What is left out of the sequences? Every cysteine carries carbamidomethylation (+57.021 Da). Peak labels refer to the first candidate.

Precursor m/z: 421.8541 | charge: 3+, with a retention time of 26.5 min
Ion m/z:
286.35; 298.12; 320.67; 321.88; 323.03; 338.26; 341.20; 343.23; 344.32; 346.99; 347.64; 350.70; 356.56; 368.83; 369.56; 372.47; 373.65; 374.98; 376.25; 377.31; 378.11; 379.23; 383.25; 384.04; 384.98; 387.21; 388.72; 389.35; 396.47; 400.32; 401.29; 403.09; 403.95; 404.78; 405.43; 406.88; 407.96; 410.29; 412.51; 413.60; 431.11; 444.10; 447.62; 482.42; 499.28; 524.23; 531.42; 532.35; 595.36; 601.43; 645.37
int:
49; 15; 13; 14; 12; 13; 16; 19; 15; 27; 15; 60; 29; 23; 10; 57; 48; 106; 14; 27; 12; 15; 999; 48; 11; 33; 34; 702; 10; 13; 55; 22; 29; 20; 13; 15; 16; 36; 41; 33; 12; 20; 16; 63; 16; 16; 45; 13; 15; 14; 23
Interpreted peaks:
286.35,y5++
374.98,y3
389.35,parent-H3PO4+++
482.42,y8-H3PO4++
531.42,y8++
What it could be: {"TTS[+79.9663]RS[+79.9663]PVLSR": 0.75, "T[+79.9663]TSRS[+79.9663]PVLSR": 0.10, "TTS[+79.9663]RSPVLS[+79.9663]R": 0.05}
Neutral mass: 1262.540 Da

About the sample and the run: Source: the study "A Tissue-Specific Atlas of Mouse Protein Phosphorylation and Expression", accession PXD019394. The origin of the sample is Mus musculus. Part of a tissue atlas of mouse protein expression and phosphorylation across nine tissues. These runs hold brain protein expression profiled by GeLC-MS, with 12 gel slices, and testis phosphoproteome profiled by SCX fractionation and IMAC enrichment, with 12 fractions each injected twice. The protease used was trypsin. MS/MS on LTQ Orbitrap, fragmentation by CID. Fragments were measured at unit resolution, so match them within 0.5 m/z.